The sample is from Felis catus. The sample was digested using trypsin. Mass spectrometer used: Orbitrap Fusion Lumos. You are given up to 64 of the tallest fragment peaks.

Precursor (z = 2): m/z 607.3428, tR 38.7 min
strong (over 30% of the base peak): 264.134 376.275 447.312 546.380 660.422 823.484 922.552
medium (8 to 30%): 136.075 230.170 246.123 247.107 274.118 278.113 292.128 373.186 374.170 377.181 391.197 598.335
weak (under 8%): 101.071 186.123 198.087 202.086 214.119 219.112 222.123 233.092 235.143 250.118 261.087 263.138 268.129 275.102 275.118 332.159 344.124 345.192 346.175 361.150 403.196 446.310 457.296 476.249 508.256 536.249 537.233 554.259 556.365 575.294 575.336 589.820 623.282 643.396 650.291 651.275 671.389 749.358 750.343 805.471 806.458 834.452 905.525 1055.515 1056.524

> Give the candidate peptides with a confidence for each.
1. QYVYNVAK[+229.1629] (0.99)

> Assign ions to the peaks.
447.312 [y2], 823.484 [y5], 660.422 [y4], 264.134 [a2], 376.275 [y1], 546.380 [y3], 922.552 [y6], 292.128 [b2], 136.075 [immonium Y], 391.197 [b3], 274.118 [b2-H2O], 598.335 [p-H2O^2+], 230.170 [whole tag], 373.186 [b3-H2O], 278.113 [internal-YN], 374.170 [b3-NH3], 377.181 [internal-VYN], 275.102 [b2-NH3], 643.396 [y4-NH3], 235.143 [internal-YV-CO], 806.458 [y5-NH3], 650.291 [b5-H2O], 263.138 [internal-YV], 651.275 [b5-NH3], 101.071 [a1], 536.249 [b4-H2O], 186.123 [internal-NV-CO], 749.358 [b6-H2O], 750.343 [b6-NH3], 905.525 [y6-NH3], 250.118 [internal-YN-CO], 214.119 [internal-NV], 537.233 [b4-NH3], 476.249 [internal-VYNV], 554.259 [b4]